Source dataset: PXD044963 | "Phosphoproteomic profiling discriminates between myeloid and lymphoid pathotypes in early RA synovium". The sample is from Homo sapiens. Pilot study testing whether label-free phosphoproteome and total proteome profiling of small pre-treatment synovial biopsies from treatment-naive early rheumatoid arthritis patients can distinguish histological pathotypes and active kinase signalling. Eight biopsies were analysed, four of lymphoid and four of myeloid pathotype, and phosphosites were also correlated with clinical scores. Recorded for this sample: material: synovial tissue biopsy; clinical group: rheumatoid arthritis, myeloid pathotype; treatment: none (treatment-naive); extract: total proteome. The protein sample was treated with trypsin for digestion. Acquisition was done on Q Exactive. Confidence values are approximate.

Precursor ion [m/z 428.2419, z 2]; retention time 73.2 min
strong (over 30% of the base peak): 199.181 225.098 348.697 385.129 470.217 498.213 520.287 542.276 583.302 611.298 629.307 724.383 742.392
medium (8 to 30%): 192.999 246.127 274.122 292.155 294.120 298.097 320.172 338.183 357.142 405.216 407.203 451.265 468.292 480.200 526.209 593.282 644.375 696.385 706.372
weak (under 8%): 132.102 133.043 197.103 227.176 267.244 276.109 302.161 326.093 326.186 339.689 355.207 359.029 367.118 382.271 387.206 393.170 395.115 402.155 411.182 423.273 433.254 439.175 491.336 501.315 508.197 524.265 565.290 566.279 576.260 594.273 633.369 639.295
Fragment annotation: 132.102 is y1 | 133.043 is imm. C(cam) | 199.181 is a2 | 227.176 is b2 | 320.172 is internal LSH-18 | 338.183 is internal LSH | 367.118 is internal SHC[+57.0215]-18 | 385.129 is internal SHC[+57.0215] | 387.206 is y3-18 | 405.216 is y3 | 411.182 is internal HC[+57.0215]L | 423.273 is a4 | 433.254 is b4-18 | 451.265 is b4 | 498.213 is internal LSHC[+57.0215] | 524.265 is y4-18 | 542.276 is y4 | 583.302 is a5 | 593.282 is b5-18 | 611.298 is b5 | 629.307 is y5 | 696.385 is a6 | 706.372 is b6-18 | 724.383 is b6 | 742.392 is y6
Best match: LLSHC[+57.0215]LL
Probability: 99%
Also possible: none in contention
PTMs: carbamidomethylation on C5; Chemical formula: C38H66N10O10S; Calculated mass: 854.4684 Da; Share of listed intensity explained: 62%; Bonds covered: 6 of 6; Precursor neutral mass: 854.469 Da; Peptide ends: one end was not made by the enzyme; Residues whose order the peaks leave open: none